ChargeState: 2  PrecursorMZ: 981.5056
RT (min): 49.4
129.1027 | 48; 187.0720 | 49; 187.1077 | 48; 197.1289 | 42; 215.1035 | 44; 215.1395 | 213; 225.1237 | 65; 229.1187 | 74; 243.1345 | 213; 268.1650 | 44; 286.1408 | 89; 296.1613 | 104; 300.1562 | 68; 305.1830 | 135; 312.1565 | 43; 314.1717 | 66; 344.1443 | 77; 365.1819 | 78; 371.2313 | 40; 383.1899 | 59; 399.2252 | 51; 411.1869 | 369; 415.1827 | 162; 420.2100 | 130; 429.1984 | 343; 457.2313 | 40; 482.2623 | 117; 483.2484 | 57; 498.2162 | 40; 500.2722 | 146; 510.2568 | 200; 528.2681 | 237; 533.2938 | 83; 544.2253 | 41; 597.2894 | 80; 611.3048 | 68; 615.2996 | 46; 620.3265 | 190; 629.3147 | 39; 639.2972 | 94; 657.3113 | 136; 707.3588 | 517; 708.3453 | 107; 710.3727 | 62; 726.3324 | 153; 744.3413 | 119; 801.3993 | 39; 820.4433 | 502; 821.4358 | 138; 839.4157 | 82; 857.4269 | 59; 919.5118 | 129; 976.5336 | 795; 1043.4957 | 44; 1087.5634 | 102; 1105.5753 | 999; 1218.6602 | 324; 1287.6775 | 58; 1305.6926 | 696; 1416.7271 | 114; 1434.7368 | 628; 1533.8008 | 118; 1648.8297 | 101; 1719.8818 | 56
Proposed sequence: ELADVESIEGVISSLDGTK
Match confidence: confident
Other contenders: none
Calculated mass: 1960.9841 Da
Backbone bonds with an ion: 15 of 18
Source protein: A-type ATP synthase subunit C (atpC, Q6LYE9)
Residues: 290-308
Species: Methanococcus maripaludis
Stretches of unproven order: E1-L2, G17-K19
What each peak is:
y1-H2O: 129.1027
int. AD: 187.0720
int. DV-CO: 187.1077
int. DV: 215.1035
a2: 215.1395
b2-H2O: 225.1237
int. VE: 229.1187
b2: 243.1345
int. ADV: 286.1408
b3-H2O: 296.1613
int. LAD: 300.1562
y3: 305.1830
b3: 314.1717
int. DVE: 344.1443
int. LADV: 399.2252
b4-H2O: 411.1869
int. ADVE: 415.1827
y4: 420.2100
b4: 429.1984
a5: 500.2722
b5-H2O: 510.2568
b5: 528.2681
y5: 533.2938
y6: 620.3265
a6: 629.3147
b6-H2O: 639.2972
b6: 657.3113
y7: 707.3588
b7-H2O: 726.3324
b7: 744.3413
y8: 820.4433
b8-H2O: 839.4157
b8: 857.4269
y9: 919.5118
y10: 976.5336
b10: 1043.4957
y11-H2O: 1087.5634
y11: 1105.5753
y12: 1218.6602
y13-H2O: 1287.6775
y13: 1305.6926
y14-H2O: 1416.7271
y14: 1434.7368
y15: 1533.8008
y16: 1648.8297
y17: 1719.8818

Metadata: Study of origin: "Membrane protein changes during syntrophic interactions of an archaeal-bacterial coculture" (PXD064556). The study covers Nitratidesulfovibrio vulgaris str. Hildenborough and Methanococcus maripaludis S2. Enzyme used for proteolysis: trypsin. These are HCD spectra acquired on Orbitrap Exploris 480.